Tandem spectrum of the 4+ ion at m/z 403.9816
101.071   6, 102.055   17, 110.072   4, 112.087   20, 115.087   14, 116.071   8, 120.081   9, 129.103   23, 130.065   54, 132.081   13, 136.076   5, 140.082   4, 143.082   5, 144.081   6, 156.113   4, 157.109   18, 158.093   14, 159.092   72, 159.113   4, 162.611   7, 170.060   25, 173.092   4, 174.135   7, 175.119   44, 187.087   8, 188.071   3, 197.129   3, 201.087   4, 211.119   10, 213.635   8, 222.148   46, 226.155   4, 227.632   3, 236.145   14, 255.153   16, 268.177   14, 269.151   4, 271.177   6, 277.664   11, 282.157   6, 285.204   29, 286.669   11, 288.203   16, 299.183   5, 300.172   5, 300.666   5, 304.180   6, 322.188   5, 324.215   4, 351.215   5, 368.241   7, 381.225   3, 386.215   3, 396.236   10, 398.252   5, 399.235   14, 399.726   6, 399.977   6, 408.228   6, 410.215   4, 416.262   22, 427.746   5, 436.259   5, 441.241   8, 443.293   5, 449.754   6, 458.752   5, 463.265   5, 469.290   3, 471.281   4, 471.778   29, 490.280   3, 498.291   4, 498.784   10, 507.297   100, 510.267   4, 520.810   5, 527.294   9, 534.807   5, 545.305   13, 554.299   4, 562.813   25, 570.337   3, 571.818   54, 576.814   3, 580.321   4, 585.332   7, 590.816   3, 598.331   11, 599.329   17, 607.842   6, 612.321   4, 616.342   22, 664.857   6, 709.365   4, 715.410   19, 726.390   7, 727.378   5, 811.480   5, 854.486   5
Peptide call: RKWEAARVAEQLR
Reliability: 99%
Formula: C70H117N25O19
Calculated mass: 1611.8958 Da
Mass error: +1.0 ppm
Intensity explained: 64%
Neutral mass: 1611.897 Da
Order not fixed by the main ion series: R1-K2
Peaks accounted for:
507.30  y9^2
159.09  immonium W
571.82  y10^2
175.12  y1
285.20  b2
471.78  y8^2
562.81  y10-H2O^2
616.34  y5
416.26  y3
112.09  immonium R-NH3
715.41  y6
157.11  y1-H2O
599.33  b10^2
102.06  immonium E
288.20  y2
268.18  b2-NH3
158.09  y1-NH3
236.15  b3^2
115.09  int(AA-CO)
399.24  y3-NH3
545.31  y4
598.33  y5-H2O
498.78  y9-NH3^2
527.29  y4-H2O
441.24  b7-NH3^2
101.07  immonium Q
449.75  b7^2
399.73  precursor-NH3^4
664.86  y11^2
271.18  y2-NH3
399.98  precursor-NH3^4 isotope
300.17  b7^3
463.27  y8-NH3^2
443.29  a3
143.08  int(AA)
398.25  y3-H2O
534.81  b9^2
299.18  int(AAR)
300.67  b4^2
427.75  y7-NH3^2
436.26  y7^2
854.49  y7-NH3
498.29  y9-H2O^2
471.28  b3
173.09  int(EA-CO)
201.09  int(EA)
490.28  b8-H2O^2
227.63  b3-NH3^2
590.82  b10-NH3^2

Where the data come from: The material is from Homo sapiens. The study asks why the celiac disease associated HLA-DQ variants DQ2.5, DQ2.2 and DQ7.5 carry different disease risks by comparing the self-peptides they present. HLA-DQ molecules were affinity purified from nine EBV-transformed B-lymphoblastoid cell lines, three per DQ type, and the bound peptides were eluted. Each cell line had two biological experiments, each run in triplicate by LC-MS/MS, for label-free relative quantification and binding motif analysis. Fragmented using HCD.